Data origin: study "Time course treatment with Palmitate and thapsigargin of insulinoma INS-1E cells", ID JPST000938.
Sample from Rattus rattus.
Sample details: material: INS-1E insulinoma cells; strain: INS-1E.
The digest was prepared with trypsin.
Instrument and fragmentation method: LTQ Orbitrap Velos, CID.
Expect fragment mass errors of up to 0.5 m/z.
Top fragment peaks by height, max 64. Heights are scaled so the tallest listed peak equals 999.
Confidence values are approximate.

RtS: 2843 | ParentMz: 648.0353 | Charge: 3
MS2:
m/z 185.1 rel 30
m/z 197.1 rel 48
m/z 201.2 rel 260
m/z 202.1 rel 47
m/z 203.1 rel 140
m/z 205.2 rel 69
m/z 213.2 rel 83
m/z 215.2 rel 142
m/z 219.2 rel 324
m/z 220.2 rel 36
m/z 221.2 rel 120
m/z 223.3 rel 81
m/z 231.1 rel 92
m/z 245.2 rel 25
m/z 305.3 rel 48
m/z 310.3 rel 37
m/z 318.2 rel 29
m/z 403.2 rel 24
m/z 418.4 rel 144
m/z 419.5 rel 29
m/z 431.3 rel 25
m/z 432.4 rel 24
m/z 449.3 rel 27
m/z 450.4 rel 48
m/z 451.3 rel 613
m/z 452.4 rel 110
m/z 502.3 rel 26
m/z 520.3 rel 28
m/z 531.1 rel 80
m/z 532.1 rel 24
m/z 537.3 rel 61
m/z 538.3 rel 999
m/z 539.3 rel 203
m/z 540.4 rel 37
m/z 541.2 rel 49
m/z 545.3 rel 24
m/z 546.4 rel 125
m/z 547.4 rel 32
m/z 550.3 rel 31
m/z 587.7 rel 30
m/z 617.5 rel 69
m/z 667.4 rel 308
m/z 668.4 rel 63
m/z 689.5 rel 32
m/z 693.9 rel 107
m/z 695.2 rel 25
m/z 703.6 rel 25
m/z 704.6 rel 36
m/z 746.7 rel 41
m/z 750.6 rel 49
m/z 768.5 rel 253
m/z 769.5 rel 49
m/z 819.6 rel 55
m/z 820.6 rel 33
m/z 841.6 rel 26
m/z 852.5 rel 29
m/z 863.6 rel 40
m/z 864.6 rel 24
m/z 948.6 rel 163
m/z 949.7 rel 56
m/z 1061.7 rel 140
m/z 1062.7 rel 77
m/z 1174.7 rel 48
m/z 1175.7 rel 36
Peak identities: 451.3 y1 +K(+304.21), 538.3 y2 +S, 667.4 y3 +E, 768.5 y4 +T, 418.4 b1 +(+304.21)-L, 546.4 b2 +Q, 617.5 b3 +A, 704.6 b4 +S, 819.6 b5 +D, 948.6 b6 +E, 1061.7 b7 +L, 531.1 b7^2+, 1174.7 b8 +L, 750.6 y4-H2O, 863.6 y5-H2O, 693.9 b10-H2O^2+, 419.5 b1 isotope, 452.4 y1 isotope, 539.3 y2 isotope, 547.4 b2 isotope, 668.4 y3 isotope, 769.5 y4 isotope, 820.6 b5 isotope, 949.7 b6 isotope, 1062.7 b7 isotope, 1175.7 b8 isotope
Best candidate: (+304.21)-LQASDELLTESK(+304.21) (near certain, 99%)
Precursor mass error: -2.0 ppm
Bonds covered: 11 of 11
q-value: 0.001
Measured neutral mass: 1941.084 Da
Order taken from the database: none